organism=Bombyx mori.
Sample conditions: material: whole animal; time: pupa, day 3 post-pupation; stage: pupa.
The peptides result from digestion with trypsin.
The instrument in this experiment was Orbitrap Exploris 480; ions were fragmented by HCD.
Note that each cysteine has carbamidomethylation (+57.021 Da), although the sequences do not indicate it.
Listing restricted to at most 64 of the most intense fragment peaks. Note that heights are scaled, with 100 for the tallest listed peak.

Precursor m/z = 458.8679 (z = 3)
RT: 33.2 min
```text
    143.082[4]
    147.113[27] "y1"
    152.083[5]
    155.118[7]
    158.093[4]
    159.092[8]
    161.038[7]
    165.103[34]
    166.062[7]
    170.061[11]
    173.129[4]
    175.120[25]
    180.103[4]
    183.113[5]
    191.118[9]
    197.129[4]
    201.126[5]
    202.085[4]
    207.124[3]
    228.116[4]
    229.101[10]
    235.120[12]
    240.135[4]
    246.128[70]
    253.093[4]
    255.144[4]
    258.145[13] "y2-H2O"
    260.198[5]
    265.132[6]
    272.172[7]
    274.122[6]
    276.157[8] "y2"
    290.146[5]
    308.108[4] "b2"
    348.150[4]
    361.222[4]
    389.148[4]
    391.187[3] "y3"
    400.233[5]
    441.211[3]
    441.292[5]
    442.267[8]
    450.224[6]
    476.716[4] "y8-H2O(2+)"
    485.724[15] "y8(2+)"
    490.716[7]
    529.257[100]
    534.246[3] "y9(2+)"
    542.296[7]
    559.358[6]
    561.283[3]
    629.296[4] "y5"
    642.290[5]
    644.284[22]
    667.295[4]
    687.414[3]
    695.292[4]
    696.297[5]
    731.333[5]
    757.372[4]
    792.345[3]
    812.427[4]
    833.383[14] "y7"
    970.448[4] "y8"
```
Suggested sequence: FCPHGFTHDEK
Estimated probability: 0.99
Elemental formula: C61H83N17O18S
Theoretical neutral mass: 1373.5823 Da
Precursor error: -0.3 ppm
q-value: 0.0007
Source protein: Dumpy (692894, A0A8R2QU45)
Location: 3735-3745
Protein's organism: Bombyx mori
Measured neutral mass: 1373.582 Da
Further peaks fit a co-eluting peptide: CIDPCPR [z=2] - y1 175.120, y2 272.172, b2 274.122, b3 389.148, y4 529.257, y5 644.284, y6 757.372